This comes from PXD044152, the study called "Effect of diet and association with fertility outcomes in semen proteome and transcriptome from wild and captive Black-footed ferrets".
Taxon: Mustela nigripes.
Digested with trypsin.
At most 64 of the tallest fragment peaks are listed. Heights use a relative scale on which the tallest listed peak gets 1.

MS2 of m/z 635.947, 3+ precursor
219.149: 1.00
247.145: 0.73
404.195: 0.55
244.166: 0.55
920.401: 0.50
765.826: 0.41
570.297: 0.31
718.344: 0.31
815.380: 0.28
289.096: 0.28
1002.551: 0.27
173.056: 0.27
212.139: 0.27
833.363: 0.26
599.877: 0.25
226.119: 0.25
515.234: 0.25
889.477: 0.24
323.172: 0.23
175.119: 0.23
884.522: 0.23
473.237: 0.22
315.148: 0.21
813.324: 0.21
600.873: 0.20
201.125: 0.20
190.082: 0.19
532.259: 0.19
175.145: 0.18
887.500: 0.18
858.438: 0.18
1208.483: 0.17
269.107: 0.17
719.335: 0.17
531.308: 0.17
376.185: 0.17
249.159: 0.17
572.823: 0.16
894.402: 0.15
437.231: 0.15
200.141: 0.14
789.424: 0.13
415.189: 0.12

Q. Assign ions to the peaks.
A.
  244.166 y2
  404.195 y3
  532.259 y4
  718.344 y5
  833.363 y6
  920.401 y7
  1208.483 y9
  765.826 y12++
  247.145 b2
  376.185 b3
  473.237 b4
  570.297 b5
  515.234 y4-NH3
  219.149 a2
  226.119 PQ internal
  289.096 QC[Carbamidomethyl] internal
  315.148 WQ internal
  323.172 PPQ internal

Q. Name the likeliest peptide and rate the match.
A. VFEPPQC[Carbamidomethyl]QSDWQC[Carbamidomethyl]PK
Estimated confidence: almost certain, 99%

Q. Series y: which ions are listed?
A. y2, y3, y4, y5, y6, y7, y9 and y12.

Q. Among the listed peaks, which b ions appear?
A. b2, b3, b4 and b5.